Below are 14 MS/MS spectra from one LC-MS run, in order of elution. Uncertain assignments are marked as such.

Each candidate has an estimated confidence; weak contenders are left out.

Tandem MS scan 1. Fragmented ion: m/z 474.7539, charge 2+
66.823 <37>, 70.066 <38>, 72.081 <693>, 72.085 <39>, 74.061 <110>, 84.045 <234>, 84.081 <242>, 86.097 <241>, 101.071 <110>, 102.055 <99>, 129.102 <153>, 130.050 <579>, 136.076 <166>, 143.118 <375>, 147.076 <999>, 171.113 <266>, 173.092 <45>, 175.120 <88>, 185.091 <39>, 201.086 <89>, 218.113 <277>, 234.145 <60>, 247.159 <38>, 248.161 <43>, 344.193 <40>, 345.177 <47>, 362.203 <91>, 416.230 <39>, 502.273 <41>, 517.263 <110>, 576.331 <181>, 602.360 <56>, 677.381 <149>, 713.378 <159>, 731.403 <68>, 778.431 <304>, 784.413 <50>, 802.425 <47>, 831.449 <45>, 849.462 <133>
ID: KASETLTAQ (confidence 65%); anything else (confidence 35%)
Fragment matches: immonium T 74.061 | immonium E-18 84.045 | immonium K-17 84.081 | immonium L/I 86.097 | immonium Q 101.071 | immonium E 102.055 | y1-17 130.050 | y1 147.076 | y2-17 201.086 | y2 218.113 | b5 517.263 | b7-18 713.378 | b7 731.403 | b8-18 784.413 | b8 802.425

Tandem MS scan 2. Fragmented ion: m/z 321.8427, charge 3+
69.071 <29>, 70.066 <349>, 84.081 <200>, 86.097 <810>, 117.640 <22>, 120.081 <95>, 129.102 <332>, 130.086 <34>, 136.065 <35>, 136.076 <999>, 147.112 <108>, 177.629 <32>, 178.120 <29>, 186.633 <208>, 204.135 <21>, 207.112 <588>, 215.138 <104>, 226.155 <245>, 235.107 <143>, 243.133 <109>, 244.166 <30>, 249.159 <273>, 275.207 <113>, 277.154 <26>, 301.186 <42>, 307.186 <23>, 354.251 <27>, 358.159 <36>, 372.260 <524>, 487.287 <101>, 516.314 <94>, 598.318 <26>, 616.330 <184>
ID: AYIEDPKK (confidence 99%)
Calculated monoisotopic mass: 962.5073 Da | Explained intensity: 93% | Cleavages seen: 6 of 7 | Peptide ends: one end was not made by the enzyme | Stretches of unproven order: A1-Y2
Fragment matches: immonium P 70.066 | immonium K-17 84.081 | immonium L/I 86.097 | y1-18 129.102 | y1-17 130.086 | immonium Y 136.076 | y1 147.112 | y3-17^2+ 178.120 | y3^2+ 186.633 | a2 207.112 | IE-28 internal 215.138 | PK internal 226.155 | b2 235.107 | IE internal 243.133 | YI-28 internal 249.159 | y2 275.207 | YI internal 277.154 | y3-18 354.251 | IED internal 358.159 | y3 372.260 | y4 487.287 | y5-18 598.318 | y5 616.330

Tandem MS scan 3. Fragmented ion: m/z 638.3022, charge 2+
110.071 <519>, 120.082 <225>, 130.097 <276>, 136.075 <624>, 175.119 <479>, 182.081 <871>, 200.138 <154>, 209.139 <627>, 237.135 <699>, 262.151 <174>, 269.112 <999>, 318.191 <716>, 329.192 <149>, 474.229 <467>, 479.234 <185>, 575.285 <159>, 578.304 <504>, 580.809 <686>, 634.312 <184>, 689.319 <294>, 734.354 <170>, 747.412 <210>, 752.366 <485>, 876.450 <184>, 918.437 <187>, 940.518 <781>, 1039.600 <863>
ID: NLNHVSSPSASY (confidence 90%)
Calculated monoisotopic mass: 1274.5891 Da | Explained intensity: 40% | Cleavages seen: 5 of 11 | Peptide ends: one end was not made by the enzyme | Stretches of unproven order: N1-H4, P8-A10
Fragment matches: immonium H 110.071 | immonium Y 136.075 | y1 182.081 | a2 200.138 | y2 269.112 | b4 479.234 | b5 578.304 | b7-18 734.354 | b7 752.366 | b9-18 918.437

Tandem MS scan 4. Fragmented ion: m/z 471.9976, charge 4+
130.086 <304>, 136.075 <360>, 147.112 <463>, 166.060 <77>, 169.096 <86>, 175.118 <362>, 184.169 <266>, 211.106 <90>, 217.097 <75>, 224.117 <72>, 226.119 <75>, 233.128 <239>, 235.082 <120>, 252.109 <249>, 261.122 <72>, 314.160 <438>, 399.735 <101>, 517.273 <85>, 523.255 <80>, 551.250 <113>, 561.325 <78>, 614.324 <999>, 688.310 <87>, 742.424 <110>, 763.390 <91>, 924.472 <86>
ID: NHEGIHIENVKPQVDR (confidence 90%)
Calculated monoisotopic mass: 1883.9602 Da | Explained intensity: 44% | Cleavages seen: 7 of 15 | Peptide ends: one end was not made by the enzyme | Stretches of unproven order: N1-H2, E3-I5, I7-V10, Q13-D15
Fragment matches: y1 175.118 | a2 224.117 | PQ internal 226.119 | b2-17 235.082 | b2 252.109 | y4 517.273 | b5 551.250 | y5 614.324 | b6 688.310 | y6 742.424

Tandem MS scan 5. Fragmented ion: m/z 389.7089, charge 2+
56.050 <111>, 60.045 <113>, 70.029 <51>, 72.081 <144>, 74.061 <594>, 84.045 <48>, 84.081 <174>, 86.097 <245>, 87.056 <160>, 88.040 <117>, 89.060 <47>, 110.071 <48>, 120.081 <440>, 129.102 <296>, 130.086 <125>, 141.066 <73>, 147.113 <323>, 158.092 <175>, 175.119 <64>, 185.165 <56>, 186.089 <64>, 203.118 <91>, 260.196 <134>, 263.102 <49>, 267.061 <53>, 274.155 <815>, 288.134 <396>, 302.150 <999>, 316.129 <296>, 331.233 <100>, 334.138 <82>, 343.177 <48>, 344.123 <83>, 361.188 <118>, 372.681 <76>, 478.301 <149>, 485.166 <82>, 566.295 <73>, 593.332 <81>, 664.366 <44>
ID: NADFALK (confidence 99%)
Calculated monoisotopic mass: 777.4021 Da | Explained intensity: 37% | Cleavages seen: 6 of 6 | Peptide ends: one end was not made by the enzyme | Stretches of unproven order: none
Fragment matches: immonium K-17 84.081 | immonium L/I 86.097 | a1 87.056 | immonium D 88.040 | immonium F 120.081 | y1-18 129.102 | y1-17 130.086 | y1 147.113 | a2 158.092 | b2 186.089 | y2 260.196 | y3 331.233 | ADF internal 334.138 | y4 478.301 | y5 593.332 | y6 664.366

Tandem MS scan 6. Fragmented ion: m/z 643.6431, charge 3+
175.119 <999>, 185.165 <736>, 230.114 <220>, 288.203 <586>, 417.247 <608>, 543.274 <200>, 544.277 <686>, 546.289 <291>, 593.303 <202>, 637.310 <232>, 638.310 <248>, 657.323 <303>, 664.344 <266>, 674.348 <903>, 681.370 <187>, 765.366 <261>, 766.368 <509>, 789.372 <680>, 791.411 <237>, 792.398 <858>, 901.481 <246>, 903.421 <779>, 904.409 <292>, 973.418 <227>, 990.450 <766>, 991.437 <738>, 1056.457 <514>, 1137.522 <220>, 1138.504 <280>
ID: VLQHN(+0.98)AQFSNDQEEIR (confidence 70%); VLQ(+0.98)HNAQFSNDQEEIR (confidence 25%)
These differ only in where the modification sits.
Fragment matches for the first candidate: y1 175.119 | a2 185.165 | y2 288.203 | y3 417.247 | y4 546.289 | b5 593.303 | y5-17 657.323 | b6 664.344 | y5 674.348 | y6 789.372 | b7 792.398 | y7 903.421 | y8-17 973.418 | y8 990.450 | y9 1137.522

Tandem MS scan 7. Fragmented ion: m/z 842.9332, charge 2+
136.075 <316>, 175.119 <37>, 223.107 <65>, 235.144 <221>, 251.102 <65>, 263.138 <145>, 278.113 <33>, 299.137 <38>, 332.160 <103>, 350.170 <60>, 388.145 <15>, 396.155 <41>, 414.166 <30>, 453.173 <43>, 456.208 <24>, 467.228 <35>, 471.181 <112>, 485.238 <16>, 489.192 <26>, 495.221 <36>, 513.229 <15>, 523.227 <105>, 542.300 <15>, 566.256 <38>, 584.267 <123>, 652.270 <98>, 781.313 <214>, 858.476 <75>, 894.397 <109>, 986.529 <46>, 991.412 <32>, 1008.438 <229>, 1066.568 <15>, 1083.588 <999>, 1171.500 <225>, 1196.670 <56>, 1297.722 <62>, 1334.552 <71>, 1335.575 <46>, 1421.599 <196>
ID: N(+0.98)GSGATLPGAGANVQTLR (confidence 85%); anything else (confidence 15%)
Calculated monoisotopic mass: 1683.8540 Da | Explained intensity: 37% | Cleavages seen: 6 of 17 | Stretches of unproven order: N1-A5, G9-A10, G11-L17
Fragment matches: y1 175.119 | b5 388.145 | b6-18 471.181 | b6 489.192 | y11^2+ 542.300 | b7-18 584.267 | y8 858.476 | y10 986.529 | y11-17 1066.568 | y11 1083.588 | y12 1196.670 | y13 1297.722

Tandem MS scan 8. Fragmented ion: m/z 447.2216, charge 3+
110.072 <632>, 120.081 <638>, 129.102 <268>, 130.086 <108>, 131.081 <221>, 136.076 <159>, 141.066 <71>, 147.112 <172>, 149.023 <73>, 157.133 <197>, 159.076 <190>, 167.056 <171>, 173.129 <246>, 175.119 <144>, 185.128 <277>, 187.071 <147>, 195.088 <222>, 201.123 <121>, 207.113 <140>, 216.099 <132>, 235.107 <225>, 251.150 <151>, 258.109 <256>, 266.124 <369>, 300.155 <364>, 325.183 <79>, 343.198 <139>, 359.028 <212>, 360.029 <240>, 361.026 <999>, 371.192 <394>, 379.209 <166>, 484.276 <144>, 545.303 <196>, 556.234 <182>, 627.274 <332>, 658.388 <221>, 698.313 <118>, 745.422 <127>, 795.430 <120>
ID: IADALASAAGHLDD (confidence 99%)
Calculated monoisotopic mass: 1338.6416 Da | Explained intensity: 38% | Cleavages seen: 7 of 13 | Peptide ends: one end was not made by the enzyme | Stretches of unproven order: I1-A2, A6-S7, G10-D14
Fragment matches: immonium H 110.072 | a2 157.133 | b2 185.128 | ADA internal 258.109 | AGH internal 266.124 | b3 300.155 | a4 343.198 | b4 371.192 | AGHL internal 379.209 | b5 484.276 | y5 556.234 | y6 627.274 | y7 698.313

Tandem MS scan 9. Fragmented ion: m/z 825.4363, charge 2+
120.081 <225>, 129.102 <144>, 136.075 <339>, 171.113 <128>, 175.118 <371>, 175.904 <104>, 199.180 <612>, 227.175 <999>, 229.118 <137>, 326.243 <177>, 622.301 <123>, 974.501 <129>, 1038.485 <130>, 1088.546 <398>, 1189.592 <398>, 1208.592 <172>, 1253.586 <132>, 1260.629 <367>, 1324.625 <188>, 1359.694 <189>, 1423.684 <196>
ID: LIVATNTW(+15.99)LQM(+15.99)ATR (confidence 40%); anything else (confidence 60%)
Fragment matches: VA internal 171.113 | y1 175.118 | a2 199.180 | b2 227.175 | b3 326.243 | y5 622.301 | y8-64 974.501 | y8 1038.485 | y9-64 1088.546 | y10-64 1189.592 | y10 1253.586 | y11-64 1260.629 | y11 1324.625 | y12-64 1359.694 | y12 1423.684

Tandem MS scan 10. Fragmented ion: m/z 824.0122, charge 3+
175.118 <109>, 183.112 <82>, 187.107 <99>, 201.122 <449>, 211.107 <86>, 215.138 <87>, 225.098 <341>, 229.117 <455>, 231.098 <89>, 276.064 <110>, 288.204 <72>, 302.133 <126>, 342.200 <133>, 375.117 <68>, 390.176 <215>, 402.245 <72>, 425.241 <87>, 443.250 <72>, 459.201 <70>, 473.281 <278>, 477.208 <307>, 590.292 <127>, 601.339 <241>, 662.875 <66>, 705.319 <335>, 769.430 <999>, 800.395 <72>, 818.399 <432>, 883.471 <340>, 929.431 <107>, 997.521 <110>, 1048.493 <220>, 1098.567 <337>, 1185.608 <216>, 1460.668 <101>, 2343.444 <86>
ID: EVITSDDGSDC(+57.02)GDATELDISHSF (confidence 90%)
Calculated monoisotopic mass: 2469.0126 Da | Explained intensity: 54% | Cleavages seen: 9 of 22 | Peptide ends: one end was not made by the enzyme | Stretches of unproven order: E1-V2, S5-A14, T15-E16, H21-F23
Fragment matches: a2 201.122 | b2-18 211.107 | IT internal 215.138 | SH internal 225.098 | b2 229.117 | TE internal 231.098 | DC(+57.02) internal 276.064 | ATE internal 302.133 | b3 342.200 | y3 390.176 | b4-18 425.241 | b4 443.250 | y4-18 459.201 | y4 477.208 | y5 590.292 | y6 705.319 | y7-18 800.395 | y7 818.399 | y8-18 929.431 | y9 1048.493

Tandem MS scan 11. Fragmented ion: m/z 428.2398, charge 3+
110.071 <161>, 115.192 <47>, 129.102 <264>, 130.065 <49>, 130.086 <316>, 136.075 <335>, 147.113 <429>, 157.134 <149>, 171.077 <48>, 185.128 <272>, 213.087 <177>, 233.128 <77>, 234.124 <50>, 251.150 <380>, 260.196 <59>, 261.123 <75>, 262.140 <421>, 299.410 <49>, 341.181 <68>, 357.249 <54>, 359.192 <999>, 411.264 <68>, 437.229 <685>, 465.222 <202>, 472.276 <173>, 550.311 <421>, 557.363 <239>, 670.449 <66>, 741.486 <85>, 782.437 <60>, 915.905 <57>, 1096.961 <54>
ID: IHWLPYIPDK as its M+1 isotope (confidence 99%)
Calculated monoisotopic mass: 1280.6917 Da | Explained intensity: 76% | Cleavages seen: 7 of 9 | Stretches of unproven order: I1-H2, P5-Y6
Fragment matches: immonium H 110.071 | y1-18 129.102 | y1-17 130.086 | immonium Y 136.075 | y1 147.113 | PD internal 213.087 | PY-28 internal 233.128 | b2 251.150 | PY internal 261.123 | y2 262.140 | y3-18 341.181 | y3 359.192 | b3 437.229 | y4 472.276 | b4 550.311

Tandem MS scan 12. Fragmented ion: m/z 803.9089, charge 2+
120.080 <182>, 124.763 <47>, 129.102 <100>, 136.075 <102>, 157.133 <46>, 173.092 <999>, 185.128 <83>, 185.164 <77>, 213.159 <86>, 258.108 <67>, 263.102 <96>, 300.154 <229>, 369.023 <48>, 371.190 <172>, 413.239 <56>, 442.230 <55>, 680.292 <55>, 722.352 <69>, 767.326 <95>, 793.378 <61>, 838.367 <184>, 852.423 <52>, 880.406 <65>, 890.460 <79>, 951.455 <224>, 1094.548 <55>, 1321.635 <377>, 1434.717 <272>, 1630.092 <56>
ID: IADALASAAGHLDDLPG (confidence 90%)
Calculated monoisotopic mass: 1605.7999 Da | Explained intensity: 55% | Cleavages seen: 5 of 16 | Peptide ends: one end was not made by the enzyme | Stretches of unproven order: I1-A2, L5-D14, P16-G17
Fragment matches: a2 157.133 | y2 173.092 | b2 185.128 | ADA internal 258.108 | b3 300.154 | b4 371.190 | b14 1321.635 | b15 1434.717

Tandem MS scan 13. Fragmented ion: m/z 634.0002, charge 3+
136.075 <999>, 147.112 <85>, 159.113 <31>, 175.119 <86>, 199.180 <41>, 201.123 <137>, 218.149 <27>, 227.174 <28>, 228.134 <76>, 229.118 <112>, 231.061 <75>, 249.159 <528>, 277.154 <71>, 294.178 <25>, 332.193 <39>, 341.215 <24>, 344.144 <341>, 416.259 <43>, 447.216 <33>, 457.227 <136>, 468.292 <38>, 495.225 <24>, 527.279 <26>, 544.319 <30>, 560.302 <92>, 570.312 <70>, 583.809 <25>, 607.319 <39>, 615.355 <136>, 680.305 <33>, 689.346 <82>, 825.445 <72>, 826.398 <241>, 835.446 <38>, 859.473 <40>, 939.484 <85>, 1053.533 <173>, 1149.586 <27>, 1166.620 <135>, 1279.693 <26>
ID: YLDDLLLNIHEIDNAK as its M+1 isotope (confidence 99%)
Calculated monoisotopic mass: 1897.9785 Da | Explained intensity: 85% | Cleavages seen: 12 of 15 | Stretches of unproven order: Y1-L2, D3-L5
Fragment matches: immonium Y 136.075 | y1 147.112 | LL-28 internal 199.180 | y2-17 201.123 | y2 218.149 | LL internal 227.174 | LN internal 228.134 | LD internal 229.118 | DD internal 231.061 | a2 249.159 | b2 277.154 | y3 332.193 | LLN internal 341.215 | LDD internal 344.144 | y4 447.216 | LDDL internal 457.227 | y9^2+ 527.279 | y5 560.302 | y10^2+ 583.809 | y6 689.346 | y7 826.398 | y15-18^2+ 859.473 | y8 939.484 | y9 1053.533 | y10-17 1149.586 | y10 1166.620 | y11 1279.693

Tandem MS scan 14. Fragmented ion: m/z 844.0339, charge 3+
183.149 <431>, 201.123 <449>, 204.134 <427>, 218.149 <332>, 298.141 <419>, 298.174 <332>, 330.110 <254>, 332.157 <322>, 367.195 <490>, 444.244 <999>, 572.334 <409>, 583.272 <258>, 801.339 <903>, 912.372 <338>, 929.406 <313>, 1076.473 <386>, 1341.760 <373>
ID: ADGPDMQSLFTQYFQSMTDYGK (confidence 90%)
Calculated monoisotopic mass: 2529.0828 Da | Explained intensity: 48% | Cleavages seen: 6 of 21 | Peptide ends: one end was not made by the enzyme | Stretches of unproven order: A1-Y13, S16-M17, T18-D19, G21-K22
Fragment matches: SL internal 201.123 | y2 204.134 | y3 367.195 | y5 583.272 | y7 801.339 | y8-17 912.372 | y8 929.406 | y9 1076.473

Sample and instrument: Protease used: trypsin. The instrument was Q Exactive Plus.